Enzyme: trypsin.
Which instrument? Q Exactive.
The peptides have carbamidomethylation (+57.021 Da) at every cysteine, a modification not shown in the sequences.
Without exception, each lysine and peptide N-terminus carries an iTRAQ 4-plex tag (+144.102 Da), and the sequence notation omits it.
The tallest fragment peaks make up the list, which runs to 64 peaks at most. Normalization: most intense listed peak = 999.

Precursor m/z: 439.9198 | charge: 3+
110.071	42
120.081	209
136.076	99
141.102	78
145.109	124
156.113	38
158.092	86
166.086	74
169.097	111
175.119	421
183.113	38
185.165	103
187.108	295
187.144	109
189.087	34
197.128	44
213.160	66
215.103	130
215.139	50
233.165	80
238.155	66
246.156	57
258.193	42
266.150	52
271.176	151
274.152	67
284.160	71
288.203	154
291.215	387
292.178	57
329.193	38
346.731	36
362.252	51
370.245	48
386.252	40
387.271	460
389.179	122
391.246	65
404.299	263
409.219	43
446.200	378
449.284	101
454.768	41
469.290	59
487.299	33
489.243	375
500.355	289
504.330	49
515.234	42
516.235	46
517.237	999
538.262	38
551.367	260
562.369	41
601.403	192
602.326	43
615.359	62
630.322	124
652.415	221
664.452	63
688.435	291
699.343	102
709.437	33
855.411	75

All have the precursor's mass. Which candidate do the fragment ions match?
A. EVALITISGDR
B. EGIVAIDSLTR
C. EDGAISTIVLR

Result: C, EDGAISTIVLR.

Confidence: 99%
Interpreted peaks: cleaved tag (145.109), y1-NH3 (158.092), y1 (175.119), int IV-CO (185.165), int TI-CO (187.144), int ST (189.087), int TI-H2O (197.128), int IV (213.160), int TI (215.139), a1 (246.156), y2-NH3 (271.176), b1 (274.152), y2 (288.203), y3-NH3 (370.245), y3 (387.271), b2 (389.179), b3 (446.200), a4 (489.243), y4 (500.355), b4 (517.237), y5 (601.403), a5 (602.326), b5 (630.322), y6 (688.435), b6-H2O (699.343)